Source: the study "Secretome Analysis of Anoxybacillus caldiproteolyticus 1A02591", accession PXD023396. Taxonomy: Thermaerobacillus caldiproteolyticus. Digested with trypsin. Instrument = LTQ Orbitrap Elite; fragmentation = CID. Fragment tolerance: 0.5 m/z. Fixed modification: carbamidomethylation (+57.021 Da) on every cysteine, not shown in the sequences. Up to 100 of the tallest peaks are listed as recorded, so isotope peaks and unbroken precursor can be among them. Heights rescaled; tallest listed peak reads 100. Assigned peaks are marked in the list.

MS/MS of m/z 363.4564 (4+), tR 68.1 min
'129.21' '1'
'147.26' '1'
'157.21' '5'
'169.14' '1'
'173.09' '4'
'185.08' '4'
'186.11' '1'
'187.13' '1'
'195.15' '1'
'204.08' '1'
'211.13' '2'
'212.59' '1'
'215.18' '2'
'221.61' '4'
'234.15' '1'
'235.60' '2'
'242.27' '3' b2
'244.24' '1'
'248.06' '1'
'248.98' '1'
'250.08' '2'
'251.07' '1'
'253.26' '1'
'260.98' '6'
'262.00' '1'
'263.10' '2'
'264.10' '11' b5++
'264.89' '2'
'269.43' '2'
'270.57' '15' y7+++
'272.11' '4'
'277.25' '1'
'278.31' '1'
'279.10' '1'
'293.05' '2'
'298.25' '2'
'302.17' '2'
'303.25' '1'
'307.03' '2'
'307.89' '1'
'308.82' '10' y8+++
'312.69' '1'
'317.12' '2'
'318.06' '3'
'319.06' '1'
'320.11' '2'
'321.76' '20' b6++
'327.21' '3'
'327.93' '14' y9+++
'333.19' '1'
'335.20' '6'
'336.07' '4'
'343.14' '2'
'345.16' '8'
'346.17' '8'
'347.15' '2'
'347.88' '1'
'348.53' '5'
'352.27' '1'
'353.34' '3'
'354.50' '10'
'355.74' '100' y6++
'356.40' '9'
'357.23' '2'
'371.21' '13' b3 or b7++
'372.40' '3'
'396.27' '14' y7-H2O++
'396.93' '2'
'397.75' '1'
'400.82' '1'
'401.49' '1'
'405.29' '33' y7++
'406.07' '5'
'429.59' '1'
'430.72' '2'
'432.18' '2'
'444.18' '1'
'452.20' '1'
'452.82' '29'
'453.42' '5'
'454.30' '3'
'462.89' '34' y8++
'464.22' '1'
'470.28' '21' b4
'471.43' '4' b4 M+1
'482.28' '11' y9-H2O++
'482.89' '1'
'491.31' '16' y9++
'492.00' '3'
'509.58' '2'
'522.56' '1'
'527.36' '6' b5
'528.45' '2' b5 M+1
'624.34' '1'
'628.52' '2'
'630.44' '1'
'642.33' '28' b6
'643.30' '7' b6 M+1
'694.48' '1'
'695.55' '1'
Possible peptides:
1. KLEVGDVGDIIHR, probability 99%
Modified residues: none; Molecular formula: C63H107N19O20; Precursor mass error: +1.7 ppm; Explained intensity: 63%; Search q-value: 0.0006; From protein: ATP-dependent 6-phosphofructokinase (pfkA, A0A7W0BXP1); Taxon: Thermaerobacillus caldiproteolyticus; Measured neutral mass: 1449.796 Da; Residues whose order the peaks leave open: K1-L2, E3-V4, G8-R13